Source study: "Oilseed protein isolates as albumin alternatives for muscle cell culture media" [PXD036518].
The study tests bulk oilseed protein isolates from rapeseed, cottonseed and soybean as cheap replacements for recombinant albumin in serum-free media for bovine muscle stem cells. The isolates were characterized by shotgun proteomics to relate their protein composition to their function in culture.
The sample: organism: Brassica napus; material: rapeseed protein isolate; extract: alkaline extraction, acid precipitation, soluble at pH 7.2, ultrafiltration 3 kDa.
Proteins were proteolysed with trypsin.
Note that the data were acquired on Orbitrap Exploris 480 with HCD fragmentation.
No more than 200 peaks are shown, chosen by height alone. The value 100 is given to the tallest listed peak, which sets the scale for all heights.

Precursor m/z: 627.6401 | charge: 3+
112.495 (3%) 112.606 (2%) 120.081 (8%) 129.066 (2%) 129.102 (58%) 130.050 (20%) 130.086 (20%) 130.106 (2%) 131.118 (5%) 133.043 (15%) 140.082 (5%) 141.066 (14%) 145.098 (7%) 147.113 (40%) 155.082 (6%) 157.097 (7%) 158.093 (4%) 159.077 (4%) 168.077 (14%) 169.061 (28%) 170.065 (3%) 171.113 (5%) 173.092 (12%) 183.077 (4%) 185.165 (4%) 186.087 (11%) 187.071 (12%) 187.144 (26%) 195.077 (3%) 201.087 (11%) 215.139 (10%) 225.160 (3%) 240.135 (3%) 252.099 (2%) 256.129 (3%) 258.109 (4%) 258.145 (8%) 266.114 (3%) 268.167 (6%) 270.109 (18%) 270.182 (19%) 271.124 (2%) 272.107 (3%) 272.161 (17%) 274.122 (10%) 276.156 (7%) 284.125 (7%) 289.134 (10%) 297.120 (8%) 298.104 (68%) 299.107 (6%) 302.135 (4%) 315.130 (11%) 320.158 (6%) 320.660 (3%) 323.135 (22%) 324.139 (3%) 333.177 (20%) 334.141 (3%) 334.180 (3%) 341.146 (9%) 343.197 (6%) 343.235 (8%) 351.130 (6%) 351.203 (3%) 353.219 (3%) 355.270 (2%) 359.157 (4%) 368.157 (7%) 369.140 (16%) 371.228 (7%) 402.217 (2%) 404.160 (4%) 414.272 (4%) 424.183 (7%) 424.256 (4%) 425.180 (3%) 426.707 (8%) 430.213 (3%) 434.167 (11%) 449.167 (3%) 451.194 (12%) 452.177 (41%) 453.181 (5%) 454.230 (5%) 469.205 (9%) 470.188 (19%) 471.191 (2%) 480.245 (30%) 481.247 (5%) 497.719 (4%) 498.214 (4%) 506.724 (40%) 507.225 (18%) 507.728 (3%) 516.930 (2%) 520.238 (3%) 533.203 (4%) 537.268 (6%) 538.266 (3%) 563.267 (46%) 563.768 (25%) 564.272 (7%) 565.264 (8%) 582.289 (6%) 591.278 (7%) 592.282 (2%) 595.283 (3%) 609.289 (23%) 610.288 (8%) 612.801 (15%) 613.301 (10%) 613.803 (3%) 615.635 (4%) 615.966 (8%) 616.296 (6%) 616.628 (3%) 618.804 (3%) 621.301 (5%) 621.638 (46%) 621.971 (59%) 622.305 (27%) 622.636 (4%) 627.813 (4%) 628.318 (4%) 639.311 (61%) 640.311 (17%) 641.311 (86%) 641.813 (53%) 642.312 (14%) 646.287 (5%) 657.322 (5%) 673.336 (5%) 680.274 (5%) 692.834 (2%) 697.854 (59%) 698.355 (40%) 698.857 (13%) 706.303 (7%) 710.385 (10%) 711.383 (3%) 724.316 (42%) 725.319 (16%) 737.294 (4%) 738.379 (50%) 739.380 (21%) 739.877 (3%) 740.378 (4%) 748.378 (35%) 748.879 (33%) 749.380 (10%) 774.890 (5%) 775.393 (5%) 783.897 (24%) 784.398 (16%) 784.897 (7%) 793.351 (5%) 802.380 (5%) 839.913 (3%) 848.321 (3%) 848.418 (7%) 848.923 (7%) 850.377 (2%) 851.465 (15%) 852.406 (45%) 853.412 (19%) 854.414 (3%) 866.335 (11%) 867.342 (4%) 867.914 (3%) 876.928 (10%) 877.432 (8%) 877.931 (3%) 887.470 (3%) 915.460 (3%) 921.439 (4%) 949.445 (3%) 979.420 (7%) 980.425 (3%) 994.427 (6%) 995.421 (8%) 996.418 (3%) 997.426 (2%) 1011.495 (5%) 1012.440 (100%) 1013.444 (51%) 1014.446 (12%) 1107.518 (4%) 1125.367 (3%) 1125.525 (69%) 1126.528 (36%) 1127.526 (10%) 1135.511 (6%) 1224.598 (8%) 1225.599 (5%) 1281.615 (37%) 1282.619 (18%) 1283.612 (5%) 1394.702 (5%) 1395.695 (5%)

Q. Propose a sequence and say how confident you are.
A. QGEATLGVIC[+57.0215]KDEFGEK
Confidence: 99%

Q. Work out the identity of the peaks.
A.
Imm-F 120.081
y1-H2O+ 129.102
y1-NH3+ 130.086
y1-H2O+ isotope 130.106
Imm-C(cam) 133.043
internal AT-CO 145.098
y1+ 147.113
internal AT-H2O 155.082
internal GV 157.097
a2+ 158.093
internal GE-CO 159.077
b2-H2O+ 168.077
b2-NH3+ 169.061
b2-NH3+ isotope 170.065
internal LG 171.113
internal AT 173.092
internal EA-H2O 183.077
b2+ 186.087
internal GE 187.071
internal TL-CO 187.144
internal EA 201.087
internal TL 215.139
internal GEA 258.109
y2-H2O+ 258.145
internal LGV 270.182
internal TLG 272.161
internal IC[+57.0215] 274.122
y2+ 276.156
internal EAT-H2O 284.125
internal C[+57.0215]K 289.134
b3-H2O+ 297.120
b3-NH3+ 298.104
b3-NH3+ isotope 299.107
internal EAT 302.135
b3+ 315.130
y3+ 333.177
internal EFG 334.141
y3+ isotope 334.180
internal ATLG 343.197
internal GEAT 359.157
b4-H2O+ 368.157
b4-NH3+ 369.140
internal TLGV 371.228
internal IC[+57.0215]K 402.217
internal C[+57.0215]KD 404.160
y7++ 426.707
internal GVIC[+57.0215] 430.213
internal DEFG 449.167
b5-H2O+ 469.205
b5-NH3+ 470.188
b5-NH3+ isotope 471.191
y4+ 480.245
y4+ isotope 481.247
y8-H2O++ 497.719
y8-NH3++ 498.214
y8++ 506.724
y8++ isotope 507.225
y8++ 2nd isotope 507.728
internal KDEF 520.238
internal C[+57.0215]KDE 533.203
y9++ 563.267
y9++ isotope 563.768
y9++ 2nd isotope 564.272
b6-H2O+ 582.289
y5-H2O+ 591.278
y5-H2O+ isotope 592.282
y5+ 609.289
y5+ isotope 610.288
y10++ 612.801
y10++ isotope 613.301
y10++ 2nd isotope 613.803
precursor-H2O+++ 621.638
precursor-NH3+++ 621.971
precursor-NH3+++ isotope 622.305
precursor-NH3+++ 2nd isotope 622.636
b7-H2O+ 639.311
b7-H2O+ isotope 640.311
y11++ 641.311
y11++ isotope 641.813
y11++ 2nd isotope 642.312
b7+ 657.322
y12++ 697.854
y12++ isotope 698.355
y12++ 2nd isotope 698.857
y6-H2O+ 706.303
y6+ 724.316
y6+ isotope 725.319
b8-H2O+ 738.379
b8-H2O+ isotope 739.380
b8-H2O+ 2nd isotope 740.378
y13++ 748.378
y13++ isotope 748.879
y13++ 2nd isotope 749.380
y14-H2O++ 774.890
y14-H2O++ isotope 775.393
y14++ 783.897
y14++ isotope 784.398
y14++ 2nd isotope 784.897
y15++ 848.418
y15++ isotope 848.923
b9-H2O+ 851.465
y7+ 852.406
y7+ isotope 853.412
y7+ 2nd isotope 854.414
y16++ 876.928
y16++ isotope 877.432
y16++ 2nd isotope 877.931
y8-H2O+ 994.427
y8-NH3+ 995.421
y8-NH3+ isotope 996.418
y8-NH3+ 2nd isotope 997.426
b10-H2O+ 1011.495
y8+ 1012.440
y8+ isotope 1013.444
y8+ 2nd isotope 1014.446
y9-H2O+ 1107.518
y9+ 1125.525
y9+ isotope 1126.528
y9+ 2nd isotope 1127.526
y10+ 1224.598
y10+ isotope 1225.599
y11+ 1281.615
y11+ isotope 1282.619
y11+ 2nd isotope 1283.612
y12+ 1394.702
y12+ isotope 1395.695